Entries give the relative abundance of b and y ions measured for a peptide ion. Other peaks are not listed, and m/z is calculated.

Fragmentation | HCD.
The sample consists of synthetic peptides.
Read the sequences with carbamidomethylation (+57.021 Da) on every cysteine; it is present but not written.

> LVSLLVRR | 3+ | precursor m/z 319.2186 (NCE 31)
175.119 : 0.31 y1
213.160 : 0.04 b2
215.648 : 0.01 y3(2+)
272.190 : 0.07 y4(2+)
328.732 : 0.10 y5(2+)
331.220 : 0.02 y2
372.248 : 1.00 y6(2+)
421.782 : 0.51 y7(2+)
430.288 : 0.07 y3
543.373 : 0.09 y4
656.457 : 0.02 y5
743.489 : 0.03 y6

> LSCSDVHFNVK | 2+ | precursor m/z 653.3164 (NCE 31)
147.113 : 0.30 y1
201.123 : 0.32 b2
246.181 : 0.15 y2
360.224 : 0.25 y3
361.154 : 0.04 b3
372.214 : 0.03 y6(2+)
429.727 : 0.03 y7(2+)
473.243 : 0.09 y8(2+)
507.293 : 0.52 y4
553.258 : 0.97 y9(2+)
563.213 : 0.06 b5
596.774 : 1.00 y10(2+)
644.352 : 0.62 y5
743.420 : 0.34 y6
858.447 : 0.40 y7
945.479 : 0.79 y8
1060.452 : 0.14 b9
1105.510 : 0.48 y9
1159.520 : 0.11 b10
1192.542 : 0.40 y10

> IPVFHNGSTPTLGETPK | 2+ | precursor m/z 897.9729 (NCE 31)
147.113 : 0.14 y1
211.144 : 0.26 b2
244.166 : 1.00 y2
310.213 : 0.14 b3
345.213 : 0.27 y3
457.281 : 0.13 b4
531.277 : 0.19 y5
576.296 : 0.04 b11(2+)
594.340 : 0.17 b5
644.361 : 0.07 y6
669.836 : 0.31 y13(2+)
708.383 : 0.13 b6
725.870 : 0.04 b14(2+)
743.370 : 0.18 y14(2+)
765.404 : 0.04 b7
792.904 : 0.04 y15(2+)
841.431 : 0.50 y16(2+)
842.462 : 0.38 y8
852.436 : 0.06 b8
943.509 : 0.08 y9
953.484 : 0.13 b9
1030.542 : 0.08 y10
1087.563 : 0.32 y11
1151.584 : 0.04 b11
1201.606 : 0.50 y12
1264.668 : 0.04 b12
1338.665 : 0.27 y13
1450.733 : 0.09 b14
1485.733 : 0.10 y14
1551.780 : 0.09 b15
1584.802 : 0.07 y15

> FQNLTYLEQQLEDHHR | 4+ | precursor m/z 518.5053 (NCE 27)
175.119 : 0.11 y1
225.122 : 0.03 y3(2+)
276.134 : 0.16 b2
282.635 : 0.02 y4(2+)
312.178 : 0.12 y2
347.157 : 0.04 y5(2+)
354.841 : 0.02 y8(3+)
390.177 : 0.19 b3
397.855 : 0.02 y9(3+)
403.699 : 0.10 y6(2+)
435.550 : 0.11 y10(3+)
449.237 : 0.15 y3
467.728 : 0.14 y7(2+)
489.904 : 0.05 y11(3+)
503.261 : 0.16 b4
531.757 : 0.31 y8(2+)
564.264 : 0.11 y4
596.279 : 1.00 y9(2+)
604.309 : 0.15 b5
652.821 : 0.67 y10(2+)
693.306 : 0.12 y5
734.352 : 0.39 y11(2+)
767.372 : 0.18 b6
784.876 : 0.04 y12(2+)
806.390 : 0.10 y6
880.456 : 0.02 b7
934.449 : 0.05 y7
1062.508 : 0.01 y8

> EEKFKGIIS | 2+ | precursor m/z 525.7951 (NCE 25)
106.050 : 0.55 y1
219.134 : 1.00 y2
259.092 : 0.24 b2
387.187 : 0.03 b3
389.239 : 0.03 y4
396.753 : 0.42 y7(2+)
416.732 : 0.06 b7(2+)
461.274 : 0.52 y8(2+)
473.274 : 0.61 b8(2+)
534.256 : 0.06 b4
662.351 : 0.06 b5
664.403 : 0.27 y6
792.498 : 0.27 y7
832.456 : 0.30 b7

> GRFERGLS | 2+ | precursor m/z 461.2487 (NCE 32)
106.050 : 0.29 y1
214.130 : 0.13 b2
323.675 : 0.39 b5(2+)
352.185 : 0.29 b6(2+)
408.727 : 0.28 b7(2+)
432.257 : 0.15 y4
490.241 : 0.18 b4
561.299 : 0.17 y5
708.367 : 1.00 y6

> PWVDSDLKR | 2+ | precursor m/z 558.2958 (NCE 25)
175.119 : 0.09 y1
284.139 : 0.73 b2
383.208 : 0.18 b3
498.235 : 0.09 b4
509.769 : 0.27 y8(2+)
618.357 : 0.18 y5
733.384 : 0.45 y6
832.452 : 1.00 y7
1018.532 : 0.27 y8

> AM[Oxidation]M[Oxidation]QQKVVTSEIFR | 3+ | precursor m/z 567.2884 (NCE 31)
175.119 : 0.12 y1
219.080 : 0.12 b2
322.187 : 0.06 y2
326.177 : 0.02 y5(2+)
366.115 : 0.04 b3
375.667 : 0.13 b6(2+)
376.701 : 0.02 y6(2+)
425.202 : 0.19 b7(2+)
435.271 : 0.14 y3
474.736 : 0.05 b8(2+)
494.174 : 0.05 b4
525.260 : 0.03 b9(2+)
539.816 : 0.06 y9(2+)
564.314 : 0.16 y4
603.846 : 0.02 y10(2+)
622.232 : 0.17 b5
651.346 : 0.44 y5
667.875 : 0.02 y11(2+)
741.393 : 0.27 y12(2+)
750.327 : 0.10 b6
752.394 : 1.00 y6
814.910 : 0.03 y13(2+)
849.396 : 0.14 b7
851.462 : 0.45 y7
948.464 : 0.04 b8
950.531 : 0.12 y8
1078.625 : 0.02 y9

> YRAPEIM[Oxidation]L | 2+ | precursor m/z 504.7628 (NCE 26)
132.102 : 0.11 y1
279.137 : 0.37 y2
309.156 : 0.04 b5(2+)
320.172 : 0.05 b2
365.698 : 0.12 b6(2+)
391.209 : 0.04 b3
392.221 : 0.06 y3
439.215 : 0.44 b7(2+)
617.304 : 0.49 b5
618.317 : 0.12 y5
689.354 : 0.03 y6
730.388 : 1.00 b6
845.455 : 0.01 y7
877.424 : 0.33 b7

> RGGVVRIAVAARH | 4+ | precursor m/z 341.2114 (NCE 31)
156.077 : 0.80 y1
192.111 : 0.04 y3(2+)
209.135 : 0.05 b6(3+)
214.130 : 0.02 b2
227.630 : 0.11 y4(2+)
271.151 : 0.15 b3
277.164 : 0.01 y5(2+)
312.178 : 0.13 y2
313.198 : 0.91 b6(2+)
369.740 : 0.39 b7(2+)
383.215 : 0.39 y3
402.923 : 0.07 b12(3+)
405.259 : 1.00 b8(2+)
447.275 : 0.03 y8(2+)
454.252 : 0.65 y4
454.793 : 0.23 b9(2+)
469.288 : 0.05 b5
490.312 : 0.07 b10(2+)
496.809 : 0.05 y9(2+)
525.830 : 0.04 b11(2+)
553.320 : 0.05 y5
603.365 : 0.02 y12(2+)
624.358 : 0.03 y6

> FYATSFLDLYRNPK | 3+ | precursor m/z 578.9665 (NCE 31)
147.113 : 0.30 y1
244.166 : 0.12 y2
311.139 : 0.15 b2
358.208 : 0.03 y3
395.732 : 0.02 y6(2+)
453.246 : 0.03 y7(2+)
514.310 : 0.06 y4
583.322 : 0.09 y9(2+)
626.838 : 0.14 y10(2+)
677.373 : 0.37 y5
712.880 : 1.00 y12(2+)
790.457 : 0.13 y6
794.412 : 0.22 y13(2+)
905.484 : 0.11 y7
1018.568 : 0.06 y8
1165.636 : 0.03 y9

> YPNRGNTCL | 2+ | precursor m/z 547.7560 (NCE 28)
132.102 : 0.12 y1
261.123 : 0.08 b2
292.133 : 0.39 y2
351.670 : 0.02 b6(2+)
375.166 : 0.02 b3
393.180 : 0.13 y3
402.193 : 0.16 b7(2+)
466.224 : 1.00 y8(2+)
482.209 : 0.19 b8(2+)
531.267 : 0.05 b4
588.289 : 0.02 b5
702.332 : 0.23 b6
720.346 : 0.04 y6
803.379 : 0.41 b7
834.389 : 0.34 y7
931.441 : 0.49 y8
963.410 : 0.13 b8